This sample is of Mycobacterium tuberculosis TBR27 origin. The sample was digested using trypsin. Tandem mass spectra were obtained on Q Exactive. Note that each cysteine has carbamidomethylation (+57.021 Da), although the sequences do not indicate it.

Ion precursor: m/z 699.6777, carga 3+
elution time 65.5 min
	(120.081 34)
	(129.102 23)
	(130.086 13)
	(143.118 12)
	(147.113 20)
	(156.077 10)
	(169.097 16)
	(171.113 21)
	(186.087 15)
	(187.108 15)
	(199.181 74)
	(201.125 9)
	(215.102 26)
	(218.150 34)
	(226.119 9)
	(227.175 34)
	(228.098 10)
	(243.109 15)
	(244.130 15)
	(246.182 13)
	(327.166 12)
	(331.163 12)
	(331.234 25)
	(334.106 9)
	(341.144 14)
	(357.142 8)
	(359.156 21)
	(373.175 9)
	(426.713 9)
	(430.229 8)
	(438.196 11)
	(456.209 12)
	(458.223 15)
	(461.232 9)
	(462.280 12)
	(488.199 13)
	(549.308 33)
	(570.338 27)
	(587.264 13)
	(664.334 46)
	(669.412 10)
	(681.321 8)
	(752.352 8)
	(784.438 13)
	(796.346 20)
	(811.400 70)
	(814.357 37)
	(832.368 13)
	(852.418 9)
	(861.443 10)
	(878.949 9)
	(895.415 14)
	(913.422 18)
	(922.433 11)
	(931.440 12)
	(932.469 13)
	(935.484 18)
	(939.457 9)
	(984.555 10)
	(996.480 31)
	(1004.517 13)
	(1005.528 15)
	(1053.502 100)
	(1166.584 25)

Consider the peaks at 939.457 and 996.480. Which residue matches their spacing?
The observed gap, 57.023, agrees with the residue mass of glycine (G), 57.021.

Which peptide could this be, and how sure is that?
- VDSGVETGSVIGGQFDSMLAK: confident

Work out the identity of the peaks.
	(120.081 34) immonium F
	(129.102 23) y1-H2O
	(130.086 13) y1-NH3
	(143.118 12) int. IG-CO
	(147.113 20) y1
	(156.077 10) ?
	(169.097 16) ?
	(171.113 21) int. IG
	(186.087 15) int. GQ
	(187.108 15) a2
	(199.181 74) ?
	(201.125 9) y2-NH3
	(215.102 26) b2
	(218.150 34) y2
	(226.119 9) int. SGV-H2O
	(227.175 34) ?
	(228.098 10) ?
	(243.109 15) int. GGQ
	(244.130 15) int. SGV
	(246.182 13) ?
	(327.166 12) ?
	(331.163 12) a4
	(331.234 25) y3
	(334.106 9) int. DSM
	(341.144 14) b4-H2O
	(357.142 8) ?
	(359.156 21) b4
	(373.175 9) int. SGVE
	(426.713 9) ?
	(430.229 8) a5
	(438.196 11) ?
	(456.209 12) ?
	(458.223 15) b5
	(461.232 9) y8-H2O²⁺
	(462.280 12) ?
	(488.199 13) ?
	(549.308 33) y5
	(570.338 27) ?
	(587.264 13) b6
	(664.334 46) y6
	(669.412 10) ?
	(681.321 8) ?
	(752.352 8) ?
	(784.438 13) ?
	(796.346 20) ?
	(811.400 70) y7
	(814.357 37) b9-H2O
	(832.368 13) b9
	(852.418 9) ?
	(861.443 10) ?
	(878.949 9) ?
	(895.415 14) ?
	(913.422 18) b10-H2O
	(922.433 11) y8-NH3
	(931.440 12) b10
	(932.469 13) ?
	(935.484 18) ?
	(939.457 9) y8
	(984.555 10) ?
	(996.480 31) y9
	(1004.517 13) ?
	(1005.528 15) ?
	(1053.502 100) y10
	(1166.584 25) y11

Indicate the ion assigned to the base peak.
m/z 1053.502 is due to y10, that is, the last 10 residues (GGQFDSMLAK), charge 1+.